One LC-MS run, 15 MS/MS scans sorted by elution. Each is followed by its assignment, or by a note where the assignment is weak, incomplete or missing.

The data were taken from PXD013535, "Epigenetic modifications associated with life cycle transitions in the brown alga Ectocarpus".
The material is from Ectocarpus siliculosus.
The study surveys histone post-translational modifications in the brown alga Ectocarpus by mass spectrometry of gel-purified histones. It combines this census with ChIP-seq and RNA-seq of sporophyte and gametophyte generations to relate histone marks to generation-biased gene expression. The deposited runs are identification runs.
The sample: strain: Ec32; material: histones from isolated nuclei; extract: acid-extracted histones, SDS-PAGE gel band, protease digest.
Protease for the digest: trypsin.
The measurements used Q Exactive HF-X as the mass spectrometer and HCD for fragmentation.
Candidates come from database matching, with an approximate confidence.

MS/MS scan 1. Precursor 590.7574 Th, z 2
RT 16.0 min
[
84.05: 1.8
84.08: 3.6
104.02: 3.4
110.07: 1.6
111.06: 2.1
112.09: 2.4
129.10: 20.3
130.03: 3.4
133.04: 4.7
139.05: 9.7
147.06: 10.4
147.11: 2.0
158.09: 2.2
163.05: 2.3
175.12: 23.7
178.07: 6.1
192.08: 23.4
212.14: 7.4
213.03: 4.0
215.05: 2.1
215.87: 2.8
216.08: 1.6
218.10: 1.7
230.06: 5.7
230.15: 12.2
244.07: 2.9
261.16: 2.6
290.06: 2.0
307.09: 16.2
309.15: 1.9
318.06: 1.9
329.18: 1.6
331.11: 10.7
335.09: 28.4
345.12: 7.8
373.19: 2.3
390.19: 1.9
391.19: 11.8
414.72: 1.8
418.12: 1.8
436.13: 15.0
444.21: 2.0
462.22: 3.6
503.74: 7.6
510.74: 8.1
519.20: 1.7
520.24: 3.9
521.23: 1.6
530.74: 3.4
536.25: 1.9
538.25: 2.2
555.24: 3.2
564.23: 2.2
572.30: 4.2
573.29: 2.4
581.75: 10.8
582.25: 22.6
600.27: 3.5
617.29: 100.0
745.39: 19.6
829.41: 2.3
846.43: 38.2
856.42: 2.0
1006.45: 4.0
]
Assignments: {"175.12": "y1 +R", "391.19": "y3 +SE", "520.24": "y4 +E", "617.29": "y5 +P", "309.15": "y5^2+", "745.39": "y6 +K", "373.19": "y6^2+", "846.43": "y7 +T", "503.74": "y8^2+ +C[Carbamidomethyl]", "335.09": "b2 +C[Propionamide]C[Carbamidomethyl]", "436.13": "b3 +T", "564.23": "b4 +K", "158.09": "y1-NH3", "600.27": "y5-NH3", "829.41": "y7-NH3", "414.72": "y7-H2O^2+", "418.12": "b3-H2O", "147.06": "a1", "307.09": "a2", "581.75": "precursor-H2O^2+", "582.25": "precursor-NH3^2+", "212.14": "internal-TK-H2O", "230.15": "internal-TK", "84.05": "imm(E-H2O)", "84.08": "imm(K-NH3)", "112.09": "imm(R-NH3)", "133.04": "imm(C(cam))"}
Best candidate: C[Propionamide]C[Carbamidomethyl]TKPESER, highly likely
Cleavages seen: 7 of 8
Organism: Bos taurus

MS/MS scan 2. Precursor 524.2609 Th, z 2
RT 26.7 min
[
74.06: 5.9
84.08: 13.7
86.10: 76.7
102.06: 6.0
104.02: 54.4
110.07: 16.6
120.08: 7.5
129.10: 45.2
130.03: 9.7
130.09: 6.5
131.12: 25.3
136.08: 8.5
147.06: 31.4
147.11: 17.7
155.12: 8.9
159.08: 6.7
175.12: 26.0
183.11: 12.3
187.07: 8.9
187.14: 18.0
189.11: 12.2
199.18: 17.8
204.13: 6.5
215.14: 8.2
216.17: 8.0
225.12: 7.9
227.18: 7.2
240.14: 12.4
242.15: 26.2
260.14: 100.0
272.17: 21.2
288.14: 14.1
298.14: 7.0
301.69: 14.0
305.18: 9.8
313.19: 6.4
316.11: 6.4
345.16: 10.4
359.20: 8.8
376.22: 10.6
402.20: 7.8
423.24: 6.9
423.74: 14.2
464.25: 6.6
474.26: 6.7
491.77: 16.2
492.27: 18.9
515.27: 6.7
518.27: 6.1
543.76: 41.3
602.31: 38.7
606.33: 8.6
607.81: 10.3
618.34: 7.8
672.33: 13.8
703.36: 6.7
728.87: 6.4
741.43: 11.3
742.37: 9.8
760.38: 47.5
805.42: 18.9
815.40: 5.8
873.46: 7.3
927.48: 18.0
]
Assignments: {"147.11": "y1 +K", "204.13": "y2 +G", "305.18": "y3 +T", "376.22": "y4 +A", "602.31": "y6 +PE", "703.36": "y7 +T", "760.38": "y8 +G", "873.46": "y9 +L", "288.14": "b2 +C[Propionamide]L", "345.16": "b3 +G", "129.10": "y1-H2O", "130.09": "y1-NH3", "742.37": "y8-H2O", "147.06": "a1", "260.14": "a2", "298.14": "internal-PEA", "74.06": "imm(T)", "84.08": "imm(K-NH3)", "86.10": "imm(L/I)", "102.06": "imm(E)"}
Best candidate: C[Propionamide]LGTPEATGK, highly likely
Cleavages seen: 8 of 9
Organism: Ectocarpus siliculosus

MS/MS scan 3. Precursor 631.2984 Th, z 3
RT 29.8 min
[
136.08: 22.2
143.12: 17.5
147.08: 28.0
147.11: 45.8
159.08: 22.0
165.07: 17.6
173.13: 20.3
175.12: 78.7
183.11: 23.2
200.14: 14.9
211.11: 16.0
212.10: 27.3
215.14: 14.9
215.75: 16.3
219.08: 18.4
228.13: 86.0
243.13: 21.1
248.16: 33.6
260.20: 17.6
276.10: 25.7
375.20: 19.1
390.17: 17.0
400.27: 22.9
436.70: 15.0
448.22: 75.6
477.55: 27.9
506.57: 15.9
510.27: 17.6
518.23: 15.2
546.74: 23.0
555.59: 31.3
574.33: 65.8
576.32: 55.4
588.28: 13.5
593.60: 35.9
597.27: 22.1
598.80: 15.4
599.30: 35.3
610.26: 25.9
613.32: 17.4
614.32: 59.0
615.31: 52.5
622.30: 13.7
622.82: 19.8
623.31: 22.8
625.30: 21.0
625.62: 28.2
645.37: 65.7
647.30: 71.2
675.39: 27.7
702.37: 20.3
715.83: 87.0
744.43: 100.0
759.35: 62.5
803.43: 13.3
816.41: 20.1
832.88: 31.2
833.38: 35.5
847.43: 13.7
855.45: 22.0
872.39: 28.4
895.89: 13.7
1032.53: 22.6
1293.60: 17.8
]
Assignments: {"175.12": "y1 +R", "574.33": "y5", "645.37": "y6 +A", "855.45": "y8 +GH[Oxidation]", "1293.60": "y12", "647.30": "y12^2+", "715.83": "y13^2+ +H", "759.35": "y14^2+ +S", "506.57": "y14^3+", "832.88": "y15^2+ +F", "555.59": "y15^3+", "593.60": "y16^3+ +N", "228.13": "b2 +LN", "375.20": "b3 +F", "599.30": "b5 +SH", "211.11": "b2-NH3", "200.14": "a2", "625.30": "precursor-H2O^3+", "625.62": "precursor-NH3^3+", "833.38": "y15^2+ M+1"}
Best candidate: LNFSHGDHEGH[Oxidation]AGTLQR, less likely

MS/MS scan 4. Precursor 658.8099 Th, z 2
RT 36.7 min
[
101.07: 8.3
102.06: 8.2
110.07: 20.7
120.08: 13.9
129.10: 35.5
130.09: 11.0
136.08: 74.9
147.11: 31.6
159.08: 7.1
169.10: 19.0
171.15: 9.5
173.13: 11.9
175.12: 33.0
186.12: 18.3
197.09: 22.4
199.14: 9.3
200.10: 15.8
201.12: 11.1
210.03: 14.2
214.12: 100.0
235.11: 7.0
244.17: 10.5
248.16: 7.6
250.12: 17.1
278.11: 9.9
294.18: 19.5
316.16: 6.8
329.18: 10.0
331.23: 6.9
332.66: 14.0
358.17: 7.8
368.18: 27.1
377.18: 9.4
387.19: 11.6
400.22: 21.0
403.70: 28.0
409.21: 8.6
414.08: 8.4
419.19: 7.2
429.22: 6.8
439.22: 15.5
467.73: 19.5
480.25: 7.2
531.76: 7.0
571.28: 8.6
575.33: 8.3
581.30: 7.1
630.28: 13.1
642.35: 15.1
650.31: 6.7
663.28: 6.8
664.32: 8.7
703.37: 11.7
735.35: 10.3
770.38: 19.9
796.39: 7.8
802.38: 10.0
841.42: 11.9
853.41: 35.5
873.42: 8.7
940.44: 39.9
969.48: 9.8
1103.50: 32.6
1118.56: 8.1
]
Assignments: {"147.11": "y1 +K", "294.18": "y2 +F", "409.21": "y3 +N[Deamidated]", "480.25": "y4 +A", "581.30": "y5 +T", "796.39": "y7 +TN", "853.41": "y8 +G", "940.44": "y9 +S", "1103.50": "y10 +Y", "214.12": "b2 +VN", "377.18": "b3 +Y", "129.10": "y1-H2O", "130.09": "y1-NH3", "197.09": "b2-NH3", "186.12": "a2", "159.08": "internal-GT", "250.12": "internal-NY-CO", "278.11": "internal-NY", "120.08": "imm(F)", "136.08": "imm(Y)"}
Best candidate: VNYSGTNTAN[Deamidated]FK, almost certain
Cleavages seen: 9 of 11
Organism: Ectocarpus siliculosus

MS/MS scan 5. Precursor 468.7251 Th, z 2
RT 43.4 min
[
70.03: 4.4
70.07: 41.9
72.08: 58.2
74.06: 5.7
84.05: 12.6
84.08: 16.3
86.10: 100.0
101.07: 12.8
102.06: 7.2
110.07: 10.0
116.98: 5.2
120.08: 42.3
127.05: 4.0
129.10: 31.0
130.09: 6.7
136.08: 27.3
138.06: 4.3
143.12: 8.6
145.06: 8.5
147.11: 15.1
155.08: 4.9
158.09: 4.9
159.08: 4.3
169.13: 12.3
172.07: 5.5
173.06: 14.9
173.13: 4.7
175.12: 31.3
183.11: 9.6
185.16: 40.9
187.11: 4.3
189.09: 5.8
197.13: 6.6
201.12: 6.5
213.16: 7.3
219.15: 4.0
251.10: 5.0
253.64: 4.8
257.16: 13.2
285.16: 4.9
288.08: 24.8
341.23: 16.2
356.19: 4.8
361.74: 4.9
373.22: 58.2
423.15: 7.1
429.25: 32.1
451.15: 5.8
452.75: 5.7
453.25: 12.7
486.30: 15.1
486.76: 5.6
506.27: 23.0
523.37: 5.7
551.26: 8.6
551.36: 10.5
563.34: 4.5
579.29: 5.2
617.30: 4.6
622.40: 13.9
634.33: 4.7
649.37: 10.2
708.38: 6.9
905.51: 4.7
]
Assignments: {"175.12": "y1 +R", "373.22": "y3 +PT", "486.30": "y4 +I", "649.37": "y5 +Y", "173.06": "b2 +N[Deamidated]G", "288.08": "b3 +D", "451.15": "b4 +Y", "158.09": "y1-NH3", "356.19": "y3-NH3", "145.06": "a2", "423.15": "a4", "70.07": "imm(P)", "74.06": "imm(T)", "86.10": "imm(L/I)", "136.08": "imm(Y)"}
Best candidate: N[Deamidated]GDYIPTR, almost certain
Cleavages seen: 5 of 7
Organism: Ectocarpus siliculosus

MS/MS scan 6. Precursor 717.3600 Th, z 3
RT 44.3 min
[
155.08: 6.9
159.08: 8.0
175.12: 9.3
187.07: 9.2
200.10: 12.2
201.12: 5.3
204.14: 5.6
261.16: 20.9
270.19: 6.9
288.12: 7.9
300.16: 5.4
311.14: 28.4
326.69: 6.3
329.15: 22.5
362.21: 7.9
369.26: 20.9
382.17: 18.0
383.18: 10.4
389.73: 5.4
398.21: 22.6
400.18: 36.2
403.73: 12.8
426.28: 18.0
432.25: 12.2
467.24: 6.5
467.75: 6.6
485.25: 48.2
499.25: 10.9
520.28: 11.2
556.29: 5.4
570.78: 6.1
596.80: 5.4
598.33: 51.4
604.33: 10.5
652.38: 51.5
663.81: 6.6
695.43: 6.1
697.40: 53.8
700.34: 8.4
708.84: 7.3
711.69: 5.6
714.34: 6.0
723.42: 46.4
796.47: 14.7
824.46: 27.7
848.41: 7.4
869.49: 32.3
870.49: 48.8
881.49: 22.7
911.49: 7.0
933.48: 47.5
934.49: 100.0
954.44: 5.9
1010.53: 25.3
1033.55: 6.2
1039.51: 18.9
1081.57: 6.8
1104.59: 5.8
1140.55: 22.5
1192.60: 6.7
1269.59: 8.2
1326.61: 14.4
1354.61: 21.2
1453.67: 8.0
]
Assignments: no ion series assigned
Best candidate: not identified

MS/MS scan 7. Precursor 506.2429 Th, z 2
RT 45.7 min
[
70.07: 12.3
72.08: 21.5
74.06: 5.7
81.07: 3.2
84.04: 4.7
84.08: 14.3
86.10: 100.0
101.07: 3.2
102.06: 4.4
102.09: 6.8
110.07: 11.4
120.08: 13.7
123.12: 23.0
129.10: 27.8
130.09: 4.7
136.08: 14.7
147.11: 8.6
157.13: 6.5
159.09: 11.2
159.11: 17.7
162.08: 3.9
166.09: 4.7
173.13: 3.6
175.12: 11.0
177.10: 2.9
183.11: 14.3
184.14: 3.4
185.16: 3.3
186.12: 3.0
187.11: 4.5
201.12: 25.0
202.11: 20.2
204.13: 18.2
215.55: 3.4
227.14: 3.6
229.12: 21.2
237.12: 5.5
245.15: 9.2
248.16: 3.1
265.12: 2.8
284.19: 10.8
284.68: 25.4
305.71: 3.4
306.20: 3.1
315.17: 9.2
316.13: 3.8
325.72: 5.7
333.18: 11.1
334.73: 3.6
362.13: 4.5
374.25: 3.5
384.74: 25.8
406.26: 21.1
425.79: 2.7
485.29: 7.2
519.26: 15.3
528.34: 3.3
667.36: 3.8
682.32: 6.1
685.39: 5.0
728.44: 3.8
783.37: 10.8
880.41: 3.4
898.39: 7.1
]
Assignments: {"147.11": "y1 +K", "204.13": "y2 +G", "333.18": "y3 +E", "519.26": "y4 +W", "682.32": "y5 +Y", "783.37": "y6 +T", "898.39": "y7 +D", "229.12": "b2 +LD", "129.10": "y1-H2O", "130.09": "y1-NH3", "186.12": "y2-H2O", "187.11": "y2-NH3", "315.17": "y3-H2O", "201.12": "a2", "74.06": "imm(T)", "84.04": "imm(E-H2O)", "84.08": "imm(K-NH3)", "86.10": "imm(L/I)", "102.06": "imm(E)", "136.08": "imm(Y)", "159.09": "imm(W)"}
Best candidate: LDTYWEGK, almost certain
Cleavages seen: 7 of 7
Organism: Ectocarpus siliculosus

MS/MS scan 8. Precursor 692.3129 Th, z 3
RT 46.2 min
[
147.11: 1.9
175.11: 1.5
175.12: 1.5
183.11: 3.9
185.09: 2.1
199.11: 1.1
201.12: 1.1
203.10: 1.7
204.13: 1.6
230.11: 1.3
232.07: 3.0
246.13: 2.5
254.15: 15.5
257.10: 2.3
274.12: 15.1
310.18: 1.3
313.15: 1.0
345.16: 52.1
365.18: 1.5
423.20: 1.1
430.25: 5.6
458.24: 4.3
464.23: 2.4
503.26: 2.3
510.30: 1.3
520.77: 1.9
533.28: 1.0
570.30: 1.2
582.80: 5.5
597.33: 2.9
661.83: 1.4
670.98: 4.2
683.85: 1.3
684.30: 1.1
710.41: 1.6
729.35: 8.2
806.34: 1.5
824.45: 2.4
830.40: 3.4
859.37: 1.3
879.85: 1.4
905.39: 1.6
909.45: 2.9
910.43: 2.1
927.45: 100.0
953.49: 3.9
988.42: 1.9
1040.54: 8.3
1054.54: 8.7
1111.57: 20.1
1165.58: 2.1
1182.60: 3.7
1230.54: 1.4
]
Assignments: no ion series assigned
Best candidate: unknown

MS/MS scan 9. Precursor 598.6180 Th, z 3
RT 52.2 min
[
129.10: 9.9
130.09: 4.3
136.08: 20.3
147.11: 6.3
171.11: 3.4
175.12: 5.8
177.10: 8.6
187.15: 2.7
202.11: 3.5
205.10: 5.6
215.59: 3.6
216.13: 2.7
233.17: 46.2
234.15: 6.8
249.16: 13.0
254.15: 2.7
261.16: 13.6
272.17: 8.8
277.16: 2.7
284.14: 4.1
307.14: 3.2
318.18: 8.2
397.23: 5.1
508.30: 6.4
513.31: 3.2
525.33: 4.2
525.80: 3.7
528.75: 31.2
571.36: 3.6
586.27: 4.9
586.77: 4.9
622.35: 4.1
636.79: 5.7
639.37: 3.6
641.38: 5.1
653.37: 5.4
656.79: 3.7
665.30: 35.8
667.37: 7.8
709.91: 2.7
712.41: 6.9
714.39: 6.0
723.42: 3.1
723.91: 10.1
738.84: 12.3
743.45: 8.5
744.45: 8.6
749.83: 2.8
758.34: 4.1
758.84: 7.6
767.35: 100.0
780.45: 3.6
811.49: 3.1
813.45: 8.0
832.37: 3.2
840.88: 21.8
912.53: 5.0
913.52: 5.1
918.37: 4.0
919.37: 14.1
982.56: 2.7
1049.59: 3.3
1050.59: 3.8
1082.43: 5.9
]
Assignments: {"175.12": "y1 +R", "272.17": "y2 +P", "525.33": "y4 +PR", "639.37": "y5 +N", "528.75": "y8^2+ +NC[Carbamidomethyl]E[Methyl]", "586.27": "y9^2+ +D", "636.79": "y10^2+ +T", "665.30": "y11^2+ +G", "738.84": "y12^2+ +F", "767.35": "y13^2+ +G", "840.88": "y14^2+ +F", "261.16": "b2 +LF", "318.18": "b3 +G", "508.30": "y4-NH3", "622.35": "y5-NH3", "656.79": "y11-NH3^2+", "758.34": "y13-H2O^2+", "758.84": "y13-NH3^2+", "832.37": "y14-NH3^2+", "233.17": "a2", "177.10": "internal-FG-CO", "205.10": "internal-FG", "586.77": "y9^2+ M+1"}
Best candidate: LFGFGTDNC[Carbamidomethyl]E[Methyl]NPRPR, highly likely
Cleavages seen: 11 of 14
Organism: Ectocarpus siliculosus

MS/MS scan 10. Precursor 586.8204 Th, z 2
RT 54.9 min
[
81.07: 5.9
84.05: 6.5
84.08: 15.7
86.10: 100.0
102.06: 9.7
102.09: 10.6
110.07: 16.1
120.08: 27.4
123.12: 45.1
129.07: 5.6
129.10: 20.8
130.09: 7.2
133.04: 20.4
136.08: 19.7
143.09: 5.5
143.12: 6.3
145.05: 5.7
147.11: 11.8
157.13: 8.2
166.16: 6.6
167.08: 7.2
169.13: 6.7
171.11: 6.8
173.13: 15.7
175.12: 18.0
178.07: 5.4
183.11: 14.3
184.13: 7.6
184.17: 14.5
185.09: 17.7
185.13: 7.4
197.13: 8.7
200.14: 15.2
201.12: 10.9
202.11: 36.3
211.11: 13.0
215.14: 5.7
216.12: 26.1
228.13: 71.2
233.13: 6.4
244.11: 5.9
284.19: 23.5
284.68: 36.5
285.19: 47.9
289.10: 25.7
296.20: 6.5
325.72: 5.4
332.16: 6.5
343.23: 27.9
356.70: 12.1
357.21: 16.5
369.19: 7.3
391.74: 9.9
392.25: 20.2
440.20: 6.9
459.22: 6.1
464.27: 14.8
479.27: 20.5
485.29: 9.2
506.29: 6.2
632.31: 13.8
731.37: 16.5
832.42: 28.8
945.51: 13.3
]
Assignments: {"147.11": "y1 +K", "343.23": "y3 +PV", "632.31": "y5 +C[Propionamide]D", "731.37": "y6 +V", "832.42": "y7 +T", "945.51": "y8 +I", "228.13": "b2 +LN", "129.10": "y1-H2O", "130.09": "y1-NH3", "211.11": "b2-NH3", "200.14": "a2", "84.08": "imm(K-NH3)", "86.10": "imm(L/I)"}
Best candidate: LNITVC[Propionamide]DPVK, more likely than not

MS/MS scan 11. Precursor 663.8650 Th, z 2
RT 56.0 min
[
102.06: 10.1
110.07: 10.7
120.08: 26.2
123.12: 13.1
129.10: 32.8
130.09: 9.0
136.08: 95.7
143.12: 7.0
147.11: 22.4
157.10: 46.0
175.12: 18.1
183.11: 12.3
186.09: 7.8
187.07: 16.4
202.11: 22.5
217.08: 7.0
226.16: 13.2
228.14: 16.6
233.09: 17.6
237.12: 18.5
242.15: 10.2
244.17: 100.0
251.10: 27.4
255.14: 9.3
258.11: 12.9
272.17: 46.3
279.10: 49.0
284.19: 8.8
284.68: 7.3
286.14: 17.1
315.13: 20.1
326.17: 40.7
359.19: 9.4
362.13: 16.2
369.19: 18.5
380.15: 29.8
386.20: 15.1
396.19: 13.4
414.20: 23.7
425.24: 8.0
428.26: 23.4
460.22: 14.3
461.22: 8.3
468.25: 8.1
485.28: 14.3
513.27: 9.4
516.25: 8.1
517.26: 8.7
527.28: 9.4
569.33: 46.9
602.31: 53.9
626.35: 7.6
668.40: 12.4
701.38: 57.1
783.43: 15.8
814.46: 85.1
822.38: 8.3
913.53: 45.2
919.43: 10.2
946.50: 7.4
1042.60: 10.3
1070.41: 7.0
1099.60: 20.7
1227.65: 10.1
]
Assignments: {"175.12": "y1 +R", "272.17": "y2 +P", "428.26": "y4 +GV", "602.31": "y5 +C[Propionamide]", "701.38": "y6 +V", "814.46": "y7 +L", "913.53": "y8 +V", "1099.60": "y10 +GE", "1227.65": "y12 +GA", "157.10": "b2 +VG", "228.14": "b3 +A", "414.20": "b5 +GE", "513.27": "b6 +V", "626.35": "b7 +L", "255.14": "y2-NH3", "396.19": "b5-H2O", "129.10": "a2", "386.20": "a5", "186.09": "internal-GAG", "258.11": "internal-AGE", "286.14": "internal-GEV", "315.13": "internal-GAGE", "102.06": "imm(E)"}
Best candidate: VGAGEVLVC[Propionamide]GVPR, highly likely
Cleavages seen: 10 of 12
Organism: Ectocarpus siliculosus

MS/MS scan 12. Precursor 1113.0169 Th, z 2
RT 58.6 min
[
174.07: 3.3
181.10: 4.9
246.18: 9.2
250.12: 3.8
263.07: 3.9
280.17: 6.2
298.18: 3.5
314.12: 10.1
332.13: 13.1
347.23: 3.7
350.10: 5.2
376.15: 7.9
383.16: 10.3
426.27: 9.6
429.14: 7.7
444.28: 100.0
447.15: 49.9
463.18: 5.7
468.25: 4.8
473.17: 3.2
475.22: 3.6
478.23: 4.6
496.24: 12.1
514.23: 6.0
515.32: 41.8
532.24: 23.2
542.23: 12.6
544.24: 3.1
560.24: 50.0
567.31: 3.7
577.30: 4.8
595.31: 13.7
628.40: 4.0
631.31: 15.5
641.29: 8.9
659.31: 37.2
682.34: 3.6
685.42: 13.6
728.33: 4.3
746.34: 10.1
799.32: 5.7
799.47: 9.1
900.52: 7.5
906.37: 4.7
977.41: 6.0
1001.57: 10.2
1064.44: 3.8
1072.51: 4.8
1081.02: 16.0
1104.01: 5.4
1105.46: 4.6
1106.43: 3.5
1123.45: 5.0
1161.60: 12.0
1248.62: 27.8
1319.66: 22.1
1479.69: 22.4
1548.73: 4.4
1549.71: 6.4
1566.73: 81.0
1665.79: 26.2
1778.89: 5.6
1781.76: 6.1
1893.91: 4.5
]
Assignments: {"246.18": "y2 +VK", "347.23": "y3 +T", "444.28": "y4 +P", "515.32": "y5 +A", "628.40": "y6 +L", "685.42": "y7 +G", "799.47": "y8 +N", "900.52": "y9 +T", "1001.57": "y10 +T", "1161.60": "y11 +C[Carbamidomethyl]", "1248.62": "y12 +S", "1319.66": "y13 +A", "1479.69": "y14 +C[Carbamidomethyl]", "1566.73": "y15 +S", "1665.79": "y16 +V", "1778.89": "y17 +L", "1893.91": "y18 +D", "332.13": "b3 +PSM[Oxidation]", "447.15": "b4 +D", "560.24": "b5 +L", "659.31": "b6 +V", "746.34": "b7 +S", "906.37": "b8 +C[Carbamidomethyl]", "977.41": "b9 +A", "1064.44": "b10 +S", "1781.76": "b17", "426.27": "y4-H2O", "314.12": "b3-H2O", "383.16": "b4-CH4SO", "429.14": "b4-H2O", "496.24": "b5-CH4SO", "542.23": "b5-H2O", "595.31": "b6-CH4SO", "641.29": "b6-H2O", "682.34": "b7-CH4SO", "728.33": "b7-H2O", "532.24": "a5", "631.31": "a6", "1081.02": "precursor-CH4SO^2+", "1104.01": "precursor-H2O^2+", "263.07": "internal-M[Oxidation]D", "280.17": "internal-PTV-H2O", "298.18": "internal-PTV", "350.10": "internal-SM[Oxidation]D", "376.15": "internal-M[Oxidation]DL", "463.18": "internal-SM[Oxidation]DL", "475.22": "internal-M[Oxidation]DLV"}
Best candidate: PSM[Oxidation]DLVSC[Carbamidomethyl]ASC[Carbamidomethyl]TTNGLAPTVK, highly likely; P[Oxidation]SMDLVSC[Carbamidomethyl]ASC[Carbamidomethyl]TTNGLAPTVK, less likely
Cleavages seen: 17 of 20
Organism: Ectocarpus siliculosus

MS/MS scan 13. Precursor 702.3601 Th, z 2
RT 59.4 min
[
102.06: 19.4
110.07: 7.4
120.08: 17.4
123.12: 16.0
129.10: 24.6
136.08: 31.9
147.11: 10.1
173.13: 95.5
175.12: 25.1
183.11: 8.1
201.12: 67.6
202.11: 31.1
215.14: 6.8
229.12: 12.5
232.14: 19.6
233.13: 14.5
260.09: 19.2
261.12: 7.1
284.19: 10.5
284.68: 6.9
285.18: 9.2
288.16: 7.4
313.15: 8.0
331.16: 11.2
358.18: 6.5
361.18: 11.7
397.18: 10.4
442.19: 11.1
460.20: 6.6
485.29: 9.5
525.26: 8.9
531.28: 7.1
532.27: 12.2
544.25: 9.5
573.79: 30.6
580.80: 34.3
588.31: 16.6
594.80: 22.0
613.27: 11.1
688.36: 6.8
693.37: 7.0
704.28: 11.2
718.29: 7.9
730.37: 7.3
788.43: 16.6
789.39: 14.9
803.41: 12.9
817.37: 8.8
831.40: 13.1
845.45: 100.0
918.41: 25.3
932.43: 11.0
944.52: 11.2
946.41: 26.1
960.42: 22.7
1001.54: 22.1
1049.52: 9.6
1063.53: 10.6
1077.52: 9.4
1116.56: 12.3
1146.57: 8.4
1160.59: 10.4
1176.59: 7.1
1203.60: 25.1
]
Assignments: {"175.12": "y1 +R", "232.14": "y2 +G", "361.18": "y3 +E", "588.31": "y5 +NL", "788.43": "y7 +SL", "845.45": "y8 +G", "944.52": "y9 +V", "1001.54": "y10 +G", "1116.56": "y11 +D", "1203.60": "y12 +S", "201.12": "b2 +SL", "288.16": "b3 +S", "460.20": "b5 +DG", "183.11": "b2-H2O", "442.19": "b5-H2O", "173.13": "a2", "260.09": "internal-SDG", "102.06": "imm(E)"}
Best candidate: SLSDGVGSLNLEGR, almost certain
Cleavages seen: 10 of 13
Organism: Ectocarpus siliculosus

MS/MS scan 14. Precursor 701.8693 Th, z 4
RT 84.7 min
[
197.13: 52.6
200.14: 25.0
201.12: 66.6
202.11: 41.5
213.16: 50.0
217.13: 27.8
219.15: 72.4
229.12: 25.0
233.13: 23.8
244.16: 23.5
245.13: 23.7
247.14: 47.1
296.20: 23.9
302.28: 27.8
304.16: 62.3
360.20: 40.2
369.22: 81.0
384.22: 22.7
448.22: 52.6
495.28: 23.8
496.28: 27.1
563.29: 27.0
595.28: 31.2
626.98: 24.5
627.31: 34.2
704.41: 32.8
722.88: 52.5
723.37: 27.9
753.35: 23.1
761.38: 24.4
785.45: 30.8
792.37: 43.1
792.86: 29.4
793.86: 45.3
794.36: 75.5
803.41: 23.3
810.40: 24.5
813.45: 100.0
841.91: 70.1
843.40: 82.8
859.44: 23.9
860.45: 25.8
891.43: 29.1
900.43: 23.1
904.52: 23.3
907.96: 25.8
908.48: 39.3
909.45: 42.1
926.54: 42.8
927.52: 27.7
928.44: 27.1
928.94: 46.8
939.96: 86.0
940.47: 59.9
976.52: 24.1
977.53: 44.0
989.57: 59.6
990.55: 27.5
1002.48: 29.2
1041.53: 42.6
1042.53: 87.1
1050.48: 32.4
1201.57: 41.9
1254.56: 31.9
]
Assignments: {"448.22": "y4", "792.37": "y13^2+", "841.91": "y14^2+ +V", "891.43": "y15^2+ +V", "939.96": "y16^2+ +P", "626.98": "y16^3+", "496.28": "b5", "813.45": "b8 +LFG", "926.54": "b9 +L", "384.22": "y4-CH4SO", "859.44": "y15-CH4SO^2+"}
Best candidate: LPN[Deamidated]GLLFGLPVVYDTDREDLKPGM[Oxidation]K, about even; LPN[Deamidated]GLLFGLPVVYDTDREDLKP[Oxidation]GMK, about even
Organism: Ectocarpus siliculosus

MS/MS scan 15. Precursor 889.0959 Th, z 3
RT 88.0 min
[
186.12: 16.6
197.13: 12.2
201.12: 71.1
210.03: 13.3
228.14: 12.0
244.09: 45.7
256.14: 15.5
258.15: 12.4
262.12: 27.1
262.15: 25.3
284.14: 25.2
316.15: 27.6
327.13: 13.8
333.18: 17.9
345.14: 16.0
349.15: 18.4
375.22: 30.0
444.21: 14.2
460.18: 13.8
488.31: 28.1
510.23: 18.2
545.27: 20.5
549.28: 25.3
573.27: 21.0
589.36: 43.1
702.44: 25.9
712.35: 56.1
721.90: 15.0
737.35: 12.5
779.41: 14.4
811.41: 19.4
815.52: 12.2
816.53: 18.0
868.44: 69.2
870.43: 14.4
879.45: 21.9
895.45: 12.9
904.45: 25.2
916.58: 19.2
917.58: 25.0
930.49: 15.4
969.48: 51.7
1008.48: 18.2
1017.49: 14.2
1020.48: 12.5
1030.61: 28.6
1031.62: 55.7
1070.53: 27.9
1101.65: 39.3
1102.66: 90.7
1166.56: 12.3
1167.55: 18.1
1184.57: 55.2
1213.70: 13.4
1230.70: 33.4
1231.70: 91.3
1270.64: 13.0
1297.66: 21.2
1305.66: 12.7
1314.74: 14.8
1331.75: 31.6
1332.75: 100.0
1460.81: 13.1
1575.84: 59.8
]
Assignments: {"549.28": "y4", "712.35": "y5 +Y", "811.41": "y6 +V", "868.44": "y7 +G", "969.48": "y8 +T", "1070.53": "y9 +T", "1184.57": "y10 +N", "1297.66": "y11 +L", "904.45": "y17^2+", "1017.49": "y19^2+ +PE", "262.12": "b2 +NF", "349.15": "b3 +S", "1166.56": "y10-H2O", "1167.55": "y10-NH3", "895.45": "y17-H2O^2+", "244.09": "internal-EGG", "258.15": "internal-TGV", "510.23": "internal-PWPE"}
Best candidate: NFSPWPEPAEGGVLNTTGVYSLC[Carbamidomethyl]R[Methyl], highly likely
Cleavages seen: 12 of 23
Organism: Ectocarpus siliculosus